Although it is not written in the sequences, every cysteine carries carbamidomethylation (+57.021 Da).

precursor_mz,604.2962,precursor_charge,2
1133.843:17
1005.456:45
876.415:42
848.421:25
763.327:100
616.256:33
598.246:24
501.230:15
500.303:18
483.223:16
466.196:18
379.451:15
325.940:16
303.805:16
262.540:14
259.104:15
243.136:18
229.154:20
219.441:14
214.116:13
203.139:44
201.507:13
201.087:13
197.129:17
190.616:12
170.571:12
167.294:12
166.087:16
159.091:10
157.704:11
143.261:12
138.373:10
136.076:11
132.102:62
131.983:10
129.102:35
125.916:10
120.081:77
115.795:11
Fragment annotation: y1+ (132.102) | y2+ (203.139) | b5+ (501.230) | b6+ (616.256) | b7+ (763.327) | b8+ (876.415) | b9+ (1005.456) | b5-H2O+ (483.223) | b6-H2O+ (598.246) | a8+ (848.421) | int(AE) (201.087) | int(IE) (243.136) | immonium F (120.081)
Assignment: KDGAEDFIEAL
Estimated probability: 99%
Monoisotopic mass: 1206.5768 Da | Error: +0.8 ppm | Share of listed intensity explained: 58% | Cleavages seen: 6 of 10 | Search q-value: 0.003

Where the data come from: Sample from Caenorhabditis elegans. Sample details: strain: syp-4::ha(ie29); gfp::cosa-1(meIs8); genotype: HA-tagged SYP-4, GFP-tagged COSA-1; material: meiotic nuclei from germline; time: young adult (48 hours after L1); medium: peptone-enriched nematode growth medium with E. coli OP50; treatment: bait: anti-HA antibody (SYP-4::HA); extract: anti-HA immunoprecipitation, in-gel digestion. Peptides were produced with chymotrypsin as the protease.